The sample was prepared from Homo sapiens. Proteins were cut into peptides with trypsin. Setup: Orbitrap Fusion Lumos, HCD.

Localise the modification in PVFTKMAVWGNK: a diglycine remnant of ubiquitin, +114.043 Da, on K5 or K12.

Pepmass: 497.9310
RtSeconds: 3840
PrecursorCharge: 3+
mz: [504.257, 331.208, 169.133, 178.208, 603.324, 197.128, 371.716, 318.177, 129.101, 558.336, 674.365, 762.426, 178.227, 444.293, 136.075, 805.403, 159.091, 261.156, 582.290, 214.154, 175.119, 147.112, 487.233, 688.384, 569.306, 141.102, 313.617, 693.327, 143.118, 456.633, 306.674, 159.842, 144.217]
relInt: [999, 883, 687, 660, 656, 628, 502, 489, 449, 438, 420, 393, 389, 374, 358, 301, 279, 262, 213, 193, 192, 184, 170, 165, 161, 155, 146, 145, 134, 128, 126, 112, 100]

K5 accounts for y3 at 318.177, y4 at 504.257 and y5 at 603.324, which K12 cannot do. The modification is located at K5, i.e. PVFTK(gg)MAVWGNK.

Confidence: confident
Fragment ions: 129.101 y1-H2O, 147.112 y1, 159.091 imm W, 169.133 a2, 197.128 b2, 261.156 y2, 318.177 y3, 487.233 y4-NH3, 504.257 y4, 603.324 y5, 674.365 y6, 805.403 y7